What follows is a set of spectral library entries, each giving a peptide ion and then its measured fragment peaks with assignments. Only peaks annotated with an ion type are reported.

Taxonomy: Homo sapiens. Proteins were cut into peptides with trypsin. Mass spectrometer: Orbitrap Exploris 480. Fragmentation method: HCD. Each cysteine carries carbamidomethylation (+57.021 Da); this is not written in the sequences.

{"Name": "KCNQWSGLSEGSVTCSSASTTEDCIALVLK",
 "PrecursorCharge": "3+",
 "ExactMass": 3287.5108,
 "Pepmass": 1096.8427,
 "mz_array": [129.102,147.113,260.197,262.085,359.265,472.348,531.237,543.385,658.788,708.320,717.317,759.340,767.853,768.351,804.347,816.504,931.531,961.418,974.451,1060.570,1161.618,1190.525,1247.544,1262.666,1316.570,1334.577,1349.699,1415.628,1420.733,1433.651,1507.767,1534.700,1594.807,1754.839,1855.870],
 "intensity_array": [20,22,48,13,39,30,18,32,21,17,41,13,18,21,28,17,33,12,64,41,63,30,11,57,15,23,100,11,39,47,32,22,31,17,18],
 "label": ["y1-H2O+","y1+","y2+","int(TC)","y3+","y4+","b4+","y5+","b12-H2O++","b13-H2O++","b5+","b14-NH3++","b14++","b14++ isotope","b6+","y7+","y8+","b18-H2O++","b8+","y9+","y10+","b10+","b11+","y11+","b12-H2O+","b12+","y12+","b13-H2O+","y13+","b13+","y14+","b14+","y15+","y16+","y17+"]}
Conf.: 99%

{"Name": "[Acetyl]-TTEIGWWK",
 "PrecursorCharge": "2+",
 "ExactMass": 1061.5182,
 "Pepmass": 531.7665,
 "mz_array": [116.071,129.102,130.086,147.113,159.091,227.102,333.191,356.145,374.155,451.230,519.271,576.291,689.375,818.420,919.473],
 "intensity_array": [18,12,17,30,33,30,53,25,22,11,13,88,100,30,23],
 "label": ["a1+","y1-H2O+","y1-NH3+","y1+","imm. W","b2-H2O+","y2+","b3-H2O+","b3+","y7-H2O++","y3+","y4+","y5+","y6+","y7+"]}
Conf.: 99%